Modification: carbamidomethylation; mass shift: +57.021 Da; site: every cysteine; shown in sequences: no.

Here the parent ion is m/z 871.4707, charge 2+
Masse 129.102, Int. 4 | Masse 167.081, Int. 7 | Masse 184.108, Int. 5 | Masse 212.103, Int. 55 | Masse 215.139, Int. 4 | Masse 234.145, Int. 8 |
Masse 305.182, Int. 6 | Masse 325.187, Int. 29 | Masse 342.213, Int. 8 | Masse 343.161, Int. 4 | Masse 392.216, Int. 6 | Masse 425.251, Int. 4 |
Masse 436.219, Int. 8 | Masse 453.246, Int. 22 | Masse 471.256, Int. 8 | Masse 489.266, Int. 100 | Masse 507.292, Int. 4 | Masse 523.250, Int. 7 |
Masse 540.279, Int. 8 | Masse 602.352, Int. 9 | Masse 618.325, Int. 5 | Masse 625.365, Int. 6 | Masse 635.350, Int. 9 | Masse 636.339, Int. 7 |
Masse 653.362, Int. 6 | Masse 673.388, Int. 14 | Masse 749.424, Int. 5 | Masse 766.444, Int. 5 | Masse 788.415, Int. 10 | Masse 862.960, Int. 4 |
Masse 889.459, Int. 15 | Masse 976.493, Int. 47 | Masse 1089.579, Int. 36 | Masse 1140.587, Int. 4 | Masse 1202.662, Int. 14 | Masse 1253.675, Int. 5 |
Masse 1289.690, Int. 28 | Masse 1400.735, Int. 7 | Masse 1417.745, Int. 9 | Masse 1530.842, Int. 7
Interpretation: PNLQSLLSTDALPSASK
Probability: 99%
Alternative assignments: none in contention
Formula: C75H128N20O27 | Calculated monoisotopic mass: 1740.9258 Da | Precursor mass error: +0.6 ppm | Explained intensity: 95% | Bonds covered: 14 of 16 | Species: Homo sapiens | Neutral mass: 1740.927 Da | Order not fixed by the main ion series: P1-N2, S16-K17
Fragment annotation: [(234.15, "y2"), (305.18, "y3"), (392.22, "y4"), (489.27, "y5"), (602.35, "y6"), (673.39, "y7"), (788.42, "y8"), (889.46, "y9"), (976.49, "y10"), (1089.58, "y11"), (1202.66, "y12"), (1289.69, "y13"), (1417.75, "y14"), (1530.84, "y15"), (212.10, "b2"), (325.19, "b3"), (453.25, "b4"), (540.28, "b5"), (653.36, "b6"), (766.44, "b7"), (1140.59, "b11"), (1253.68, "b12"), (129.10, "y1-H2O"), (471.26, "y5-H2O"), (1400.74, "y14-NH3"), (436.22, "b4-NH3"), (523.25, "b5-NH3"), (635.35, "b6-H2O"), (636.34, "b6-NH3"), (749.42, "b7-NH3"), (184.11, "a2"), (425.25, "a4"), (625.37, "a6"), (862.96, "precursor-NH3++"), (343.16, "int. PSAS")]

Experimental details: Origin (species): Homo sapiens. The fragments were produced by HCD.